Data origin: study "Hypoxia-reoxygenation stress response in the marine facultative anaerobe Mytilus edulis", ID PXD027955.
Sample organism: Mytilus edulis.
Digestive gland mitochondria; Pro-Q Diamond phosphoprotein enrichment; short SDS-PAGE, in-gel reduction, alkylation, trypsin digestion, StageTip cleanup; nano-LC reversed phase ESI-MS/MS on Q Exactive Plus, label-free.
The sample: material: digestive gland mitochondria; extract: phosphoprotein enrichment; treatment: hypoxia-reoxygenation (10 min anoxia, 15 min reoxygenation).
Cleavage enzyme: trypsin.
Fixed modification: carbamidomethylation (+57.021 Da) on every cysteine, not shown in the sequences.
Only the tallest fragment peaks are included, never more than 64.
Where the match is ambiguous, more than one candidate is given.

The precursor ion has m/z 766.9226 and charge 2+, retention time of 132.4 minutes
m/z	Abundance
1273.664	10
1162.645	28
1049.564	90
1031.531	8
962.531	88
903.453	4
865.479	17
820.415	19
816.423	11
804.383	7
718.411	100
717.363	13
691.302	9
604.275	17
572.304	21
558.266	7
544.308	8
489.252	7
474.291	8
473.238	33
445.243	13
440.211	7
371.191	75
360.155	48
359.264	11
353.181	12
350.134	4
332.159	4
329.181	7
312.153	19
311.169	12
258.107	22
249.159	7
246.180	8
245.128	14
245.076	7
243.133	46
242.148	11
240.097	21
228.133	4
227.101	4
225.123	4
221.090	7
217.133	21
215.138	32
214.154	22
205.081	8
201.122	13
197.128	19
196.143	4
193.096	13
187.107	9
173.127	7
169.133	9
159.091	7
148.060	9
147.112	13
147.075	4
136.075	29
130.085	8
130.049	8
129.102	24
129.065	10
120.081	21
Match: IEQISPFPFDLVK
Assignment confidence: 0.99
Modifications: none
Calculated mass: 1531.8286 Da
Precursor error: +1.3 ppm
Explained intensity: 76%
Order taken from the database: I1-E2, P8-F9
Peak labels:
718.411	y6
1049.564	y9
962.531	y8
371.191	b3
360.155	PFD internal
243.133	b2
473.238	PFDL internal
215.138	a2
1162.645	y10
129.102	y1-18
258.107	EQ internal
214.154	QI-28 internal
217.133	PF-28 internal
240.097	EQ-18 internal
120.081	imm F
572.304	PFDLV internal
865.479	y7
604.275	PFPFD internal
245.128	PF internal
201.122	IS internal
445.243	ISPF internal
147.112	y1
311.169	QIS-18 internal
353.181	b3-18
242.148	QI internal
359.264	y3
130.085	y1-17
474.291	y4
246.180	y2
173.127	IS-28 internal
489.252	PFPF internal
329.181	QIS internal
225.123	b2-18
332.159	SPF internal